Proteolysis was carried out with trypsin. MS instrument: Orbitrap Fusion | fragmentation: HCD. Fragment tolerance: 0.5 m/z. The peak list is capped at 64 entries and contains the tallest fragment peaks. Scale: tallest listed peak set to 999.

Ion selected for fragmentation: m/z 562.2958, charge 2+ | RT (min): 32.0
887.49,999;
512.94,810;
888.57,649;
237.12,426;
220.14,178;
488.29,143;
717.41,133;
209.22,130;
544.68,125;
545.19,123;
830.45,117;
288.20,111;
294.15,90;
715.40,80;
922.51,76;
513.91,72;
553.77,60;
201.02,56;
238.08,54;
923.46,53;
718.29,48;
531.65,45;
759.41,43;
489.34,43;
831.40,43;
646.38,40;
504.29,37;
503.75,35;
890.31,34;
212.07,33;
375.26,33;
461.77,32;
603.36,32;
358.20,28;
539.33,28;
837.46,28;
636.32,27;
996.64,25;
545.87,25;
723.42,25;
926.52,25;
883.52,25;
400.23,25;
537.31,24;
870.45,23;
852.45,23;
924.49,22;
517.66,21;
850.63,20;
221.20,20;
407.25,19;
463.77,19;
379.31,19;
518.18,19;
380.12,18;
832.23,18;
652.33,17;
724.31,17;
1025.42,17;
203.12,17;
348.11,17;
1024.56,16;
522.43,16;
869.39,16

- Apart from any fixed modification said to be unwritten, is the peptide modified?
  No, none to report.

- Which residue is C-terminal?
  Arginine, R.

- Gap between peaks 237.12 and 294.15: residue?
  The match is glycine (G): gap 57.03, residue mass 57.02.

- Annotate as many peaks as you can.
  m/z 209.22: a2
m/z 220.14: b2-NH3
m/z 237.12: b2
m/z 294.15: b3
m/z 358.20: y3-NH3
m/z 375.26: y3
m/z 407.25: b4
m/z 488.29: y4
m/z 489.34: y4+i
m/z 504.29: b5-NH3
m/z 512.94: y9^2
m/z 603.36: y5
m/z 636.32: b6
m/z 717.41: y6
m/z 718.29: y6+i
m/z 830.45: y7
m/z 831.40: y7+i
m/z 870.45: y8-NH3
m/z 887.49: y8
m/z 888.57: y8+i

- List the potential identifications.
  VHGLNDIAER
Match probability: 0.99
Next best: n/a

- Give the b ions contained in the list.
  b2, b3, b4 and b6.

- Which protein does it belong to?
  Coatomer subunit alpha-1 (At1g62020, Q94A40), residues 766 to 775; the same sequence is also encoded elsewhere (other genes: 2).